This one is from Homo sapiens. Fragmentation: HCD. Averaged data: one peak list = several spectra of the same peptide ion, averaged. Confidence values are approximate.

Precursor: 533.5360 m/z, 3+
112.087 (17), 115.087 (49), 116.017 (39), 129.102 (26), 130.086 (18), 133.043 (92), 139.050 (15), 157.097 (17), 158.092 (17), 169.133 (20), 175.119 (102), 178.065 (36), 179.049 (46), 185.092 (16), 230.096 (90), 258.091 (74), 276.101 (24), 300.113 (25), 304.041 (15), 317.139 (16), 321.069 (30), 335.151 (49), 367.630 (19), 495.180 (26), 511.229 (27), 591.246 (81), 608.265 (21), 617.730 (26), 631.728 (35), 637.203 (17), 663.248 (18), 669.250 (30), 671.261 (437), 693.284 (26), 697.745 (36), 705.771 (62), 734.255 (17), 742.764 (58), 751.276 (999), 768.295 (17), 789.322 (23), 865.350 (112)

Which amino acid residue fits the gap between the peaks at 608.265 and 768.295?
Measured gap 160.030 versus residue mass 160.031: a match to cysteine (C) with carbamidomethylation.

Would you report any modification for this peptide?
Yes, modified as follows: carbamidomethylation on C2, carbamidomethylation on C3, carbamidomethylation on C4, carbamidomethylation on C7, carbamidomethylation on C8 and carbamidomethylation on C9.

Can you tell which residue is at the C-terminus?
Arginine, written R.

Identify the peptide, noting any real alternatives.
PC(+57.02)C(+57.02)C(+57.02)RPC(+57.02)C(+57.02)C(+57.02)LR
P(correct): 99%

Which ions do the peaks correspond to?
751.276 → y10 2+
671.261 → y9 2+
865.350 → y6
175.119 → y1
133.043 → Imm-C(cam)
230.096 → a2
591.246 → y8 2+
258.091 → b2
742.764 → y10-NH3 2+
321.069 → C(+57.02)C(+57.02) internal
511.229 → y7 2+
608.265 → y4
367.630 → b5 2+
768.295 → y5
734.255 → b5
637.203 → C(+57.02)C(+57.02)C(+57.02)R internal
158.092 → y1-NH3
112.087 → Imm-R-NH3
317.139 → C(+57.02)R internal

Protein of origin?
Keratin-associated protein 4-6 (KRTAP4-6, Q9BYQ5), residues 162 to 172.

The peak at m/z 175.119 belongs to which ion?
The signal at m/z 175.119 corresponds to y1, namely the last residue (R), charge 1+.

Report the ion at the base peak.
You are looking at y10 2+ at m/z 751.276, which corresponds to the last 10 residues (CCCRPCCCLR), charge 2+.

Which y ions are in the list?
y1, y4, y5, y6, y7, y8, y9 and y10.